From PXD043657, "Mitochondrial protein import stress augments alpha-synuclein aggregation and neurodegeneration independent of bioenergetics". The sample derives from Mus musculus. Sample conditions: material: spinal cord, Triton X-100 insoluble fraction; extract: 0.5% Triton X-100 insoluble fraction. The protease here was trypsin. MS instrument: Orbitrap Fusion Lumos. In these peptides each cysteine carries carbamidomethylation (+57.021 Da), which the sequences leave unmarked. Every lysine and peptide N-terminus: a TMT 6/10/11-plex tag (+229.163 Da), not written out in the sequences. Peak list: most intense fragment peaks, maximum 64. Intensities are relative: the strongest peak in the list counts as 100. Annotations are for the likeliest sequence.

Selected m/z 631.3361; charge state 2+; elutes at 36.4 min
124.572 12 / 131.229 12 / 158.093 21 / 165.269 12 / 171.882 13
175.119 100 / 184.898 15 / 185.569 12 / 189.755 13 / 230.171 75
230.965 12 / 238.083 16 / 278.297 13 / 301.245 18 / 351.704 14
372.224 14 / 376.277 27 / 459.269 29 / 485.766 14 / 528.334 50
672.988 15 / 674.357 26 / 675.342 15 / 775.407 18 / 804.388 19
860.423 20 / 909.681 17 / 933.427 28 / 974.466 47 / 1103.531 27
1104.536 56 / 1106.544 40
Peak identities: 175.12: y1 | 230.17: intact tag | 974.47: b7 | 459.27: y4 | 933.43: y8 | 674.36: b4 | 158.09: y1-NH3 | 860.42: b6 | 804.39: y7 | 301.25: a1 | 675.34: y6
Proposed peptide: VEESEGNLR [0.99]
Mods: only the fixed ones
Chemical formula: C49[13C]4H89N14[15N]O20
Precursor mass error: +5.0 ppm
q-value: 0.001
Taxon: Mus musculus
Precursor neutral mass: 1260.658 Da
Residues the ladder does not order: none